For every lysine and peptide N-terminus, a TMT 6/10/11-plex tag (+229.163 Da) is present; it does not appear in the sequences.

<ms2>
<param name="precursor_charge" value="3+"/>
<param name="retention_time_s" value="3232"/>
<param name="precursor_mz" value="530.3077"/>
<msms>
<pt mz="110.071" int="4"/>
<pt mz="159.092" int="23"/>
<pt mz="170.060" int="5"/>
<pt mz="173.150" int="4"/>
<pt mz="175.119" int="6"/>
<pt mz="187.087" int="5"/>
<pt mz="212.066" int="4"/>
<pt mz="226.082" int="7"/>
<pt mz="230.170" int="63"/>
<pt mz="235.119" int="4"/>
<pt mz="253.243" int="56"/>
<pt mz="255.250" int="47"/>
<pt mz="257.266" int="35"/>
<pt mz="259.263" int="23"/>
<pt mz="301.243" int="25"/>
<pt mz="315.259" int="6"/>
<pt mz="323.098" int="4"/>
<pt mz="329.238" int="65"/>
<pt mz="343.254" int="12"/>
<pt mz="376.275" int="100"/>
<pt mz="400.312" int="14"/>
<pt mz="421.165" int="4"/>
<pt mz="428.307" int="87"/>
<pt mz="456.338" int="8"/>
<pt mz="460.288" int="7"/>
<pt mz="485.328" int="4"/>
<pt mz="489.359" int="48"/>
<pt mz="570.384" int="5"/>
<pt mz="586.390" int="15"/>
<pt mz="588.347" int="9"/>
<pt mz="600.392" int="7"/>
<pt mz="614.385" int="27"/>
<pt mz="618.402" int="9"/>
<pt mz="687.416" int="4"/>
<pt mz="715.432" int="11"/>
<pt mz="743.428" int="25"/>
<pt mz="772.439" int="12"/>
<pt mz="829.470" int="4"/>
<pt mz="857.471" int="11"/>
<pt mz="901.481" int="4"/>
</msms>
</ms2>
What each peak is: 159.092 is immonium W | 230.170 is intact tag | 301.243 is a1 | 329.238 is b1 | 376.275 is y1 | 400.312 is a2 | 428.307 is b2 | 489.359 is y2 | 586.390 is a3 | 600.392 is y3-H2O | 614.385 is b3 | 618.402 is y3 | 715.432 is a4 | 743.428 is b4 | 829.470 is a5 | 857.471 is b5
Sequence: VVWENNELK (confidence 99%)
PTMs: only the fixed ones
Chemical formula: C67[13C]8H119N15[15N]2O20
Calculated monoisotopic mass: 1587.9026 Da
Cleavages seen: 8 of 8
Residues the ladder does not order: none

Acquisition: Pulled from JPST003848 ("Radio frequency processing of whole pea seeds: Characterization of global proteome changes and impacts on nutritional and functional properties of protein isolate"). Sampled organism(s): Lathyrus oleraceus subsp. oleraceus. Sample conditions: material: seed protein isolate. Digestion protease: trypsin. Spectra from Q Exactive.